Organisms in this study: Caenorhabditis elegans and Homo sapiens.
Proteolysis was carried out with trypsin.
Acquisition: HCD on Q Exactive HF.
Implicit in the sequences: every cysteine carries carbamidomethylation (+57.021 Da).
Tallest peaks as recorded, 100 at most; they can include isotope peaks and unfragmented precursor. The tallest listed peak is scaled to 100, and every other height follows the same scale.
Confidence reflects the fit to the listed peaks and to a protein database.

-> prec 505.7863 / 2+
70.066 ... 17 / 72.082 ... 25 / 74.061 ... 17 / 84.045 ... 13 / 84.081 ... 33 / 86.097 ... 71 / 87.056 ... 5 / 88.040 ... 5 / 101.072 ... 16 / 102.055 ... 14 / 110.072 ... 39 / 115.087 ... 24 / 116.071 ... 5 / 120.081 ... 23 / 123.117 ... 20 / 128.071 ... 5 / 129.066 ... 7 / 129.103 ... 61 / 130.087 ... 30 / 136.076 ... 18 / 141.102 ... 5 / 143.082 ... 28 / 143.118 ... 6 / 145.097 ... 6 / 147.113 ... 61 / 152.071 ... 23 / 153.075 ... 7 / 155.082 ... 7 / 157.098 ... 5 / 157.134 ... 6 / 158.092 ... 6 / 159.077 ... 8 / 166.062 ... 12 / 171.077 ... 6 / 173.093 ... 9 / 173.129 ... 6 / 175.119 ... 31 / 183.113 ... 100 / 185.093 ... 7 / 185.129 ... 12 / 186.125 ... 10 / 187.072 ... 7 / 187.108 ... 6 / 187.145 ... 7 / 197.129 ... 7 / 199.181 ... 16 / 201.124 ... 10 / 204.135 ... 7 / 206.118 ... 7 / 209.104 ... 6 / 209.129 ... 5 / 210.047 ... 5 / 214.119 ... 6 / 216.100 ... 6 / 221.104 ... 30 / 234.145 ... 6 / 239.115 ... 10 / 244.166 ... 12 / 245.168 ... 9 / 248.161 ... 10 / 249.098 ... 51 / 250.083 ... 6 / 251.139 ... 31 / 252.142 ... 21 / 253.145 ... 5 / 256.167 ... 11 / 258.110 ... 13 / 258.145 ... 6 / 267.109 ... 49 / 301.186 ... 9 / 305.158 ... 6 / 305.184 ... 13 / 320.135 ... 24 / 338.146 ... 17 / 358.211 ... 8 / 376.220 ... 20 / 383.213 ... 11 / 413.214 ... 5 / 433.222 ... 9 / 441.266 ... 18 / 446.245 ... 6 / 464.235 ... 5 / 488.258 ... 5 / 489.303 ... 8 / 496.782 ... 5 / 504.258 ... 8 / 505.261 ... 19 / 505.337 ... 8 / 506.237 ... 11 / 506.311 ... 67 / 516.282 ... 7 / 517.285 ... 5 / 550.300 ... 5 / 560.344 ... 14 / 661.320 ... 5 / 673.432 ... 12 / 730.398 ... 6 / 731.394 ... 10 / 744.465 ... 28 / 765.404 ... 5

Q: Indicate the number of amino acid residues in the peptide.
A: It contains 10 residues.

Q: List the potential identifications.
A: EHALAIAGTK
Estimated confidence: 99%

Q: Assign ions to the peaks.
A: y1 (147.113), y2 (248.161), y3 (305.184), y4 (376.220), y5 (489.303), y6 (560.344), y7 (673.432), y8 (744.465), y9²⁺ (441.266), b2 (267.109), b3 (338.146), y1-H2O (129.103), y1-NH3 (130.087), y4-H2O (358.211), b2-H2O (249.098), b3-H2O (320.135), b4-H2O (433.222), a1 (102.055), a2 (239.115), precursor-H2O²⁺ (496.782), int ALA (256.167), Imm-T (74.061), Imm-E-H2O (84.045), Imm-K-NH3 (84.081), Imm-L/I (86.097), Imm-H (110.072)

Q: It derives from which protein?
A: Vitellogenin-1 (vit-1, P55155, Caenorhabditis elegans), residues 392 to 401; it is shared, with other genes numbering 1.

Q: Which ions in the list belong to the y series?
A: y1, y2, y3, y4, y5, y6, y7, y8 and y9.